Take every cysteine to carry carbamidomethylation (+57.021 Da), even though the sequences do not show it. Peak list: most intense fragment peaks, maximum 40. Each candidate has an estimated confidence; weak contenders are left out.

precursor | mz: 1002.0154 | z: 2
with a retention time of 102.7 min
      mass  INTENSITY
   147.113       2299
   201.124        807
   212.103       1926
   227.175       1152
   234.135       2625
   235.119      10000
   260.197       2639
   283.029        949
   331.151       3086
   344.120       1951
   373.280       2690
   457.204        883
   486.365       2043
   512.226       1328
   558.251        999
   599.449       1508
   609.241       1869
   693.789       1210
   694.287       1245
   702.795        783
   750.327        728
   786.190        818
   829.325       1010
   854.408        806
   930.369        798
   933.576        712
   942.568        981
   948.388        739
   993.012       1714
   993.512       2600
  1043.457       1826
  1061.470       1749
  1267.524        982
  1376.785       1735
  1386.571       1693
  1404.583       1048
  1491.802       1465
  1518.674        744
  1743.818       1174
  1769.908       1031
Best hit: HPNYN[Deamidated]GYTINNDILLIK - 99%
Modified residues: deamidation on N5
Formula: C91H139N23O28
Precursor error: +0.1 ppm
Intensity explained: 82%
Backbone bonds with an ion: 10 of 16
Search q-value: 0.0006
Order not fixed by the main ion series: H1-P2, N3-Y4, G6-T8, N10-D12
Marked peaks: 147.113 y1, 260.197 y2, 373.280 y3, 486.365 y4, 599.449 y5, 942.568 y8, 1376.785 y12, 1491.802 y13, 235.119 b2, 512.226 b4, 948.388 b8, 1061.470 b9, 1404.583 b12, 702.795 b12²⁺, 331.151 b3-H2O, 609.241 b5-H2O, 829.325 b7-H2O, 930.369 b8-H2O, 1043.457 b9-H2O, 1386.571 b12-H2O, 693.789 b12-H2O²⁺, 694.287 b12-NH3²⁺, 750.327 b13-H2O²⁺, 993.012 prec-H2O²⁺, 212.103 int PN, 227.175 int IL, 344.120 int NND, 457.204 int INND, 993.512 prec-H2O²⁺ iso1

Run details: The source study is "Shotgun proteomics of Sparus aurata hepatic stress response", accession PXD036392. The sample analysed here came from Sparus aurata. Conditions of this sample: material: liver; trial: hypoxia; time: 48 h. Digest: trypsin. Run on Q Exactive.